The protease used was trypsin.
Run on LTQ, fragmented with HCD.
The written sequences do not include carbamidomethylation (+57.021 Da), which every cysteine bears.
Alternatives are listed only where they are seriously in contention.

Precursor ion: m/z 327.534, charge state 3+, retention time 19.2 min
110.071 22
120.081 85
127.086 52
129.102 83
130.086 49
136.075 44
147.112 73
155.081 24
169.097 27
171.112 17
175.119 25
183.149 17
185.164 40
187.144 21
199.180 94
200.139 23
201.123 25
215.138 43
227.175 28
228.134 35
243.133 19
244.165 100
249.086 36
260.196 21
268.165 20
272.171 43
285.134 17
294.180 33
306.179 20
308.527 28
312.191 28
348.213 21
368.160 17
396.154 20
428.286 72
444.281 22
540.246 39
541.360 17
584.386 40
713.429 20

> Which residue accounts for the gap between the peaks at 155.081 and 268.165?
With a residue mass of 113.084, leucine or isoleucine (L/I) matches the gap of 113.084.

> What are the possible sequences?
GPLEALRPK
Match probability: 0.99

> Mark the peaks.
244.17 -> y2; 129.10 -> y1-H2O; 147.11 -> y1; 127.09 -> a2; 130.09 -> y1-NH3; 584.39 -> y5; 308.53 -> y8+++; 155.08 -> b2; 348.21 -> y6-H2O++; 713.43 -> y6; 268.17 -> b3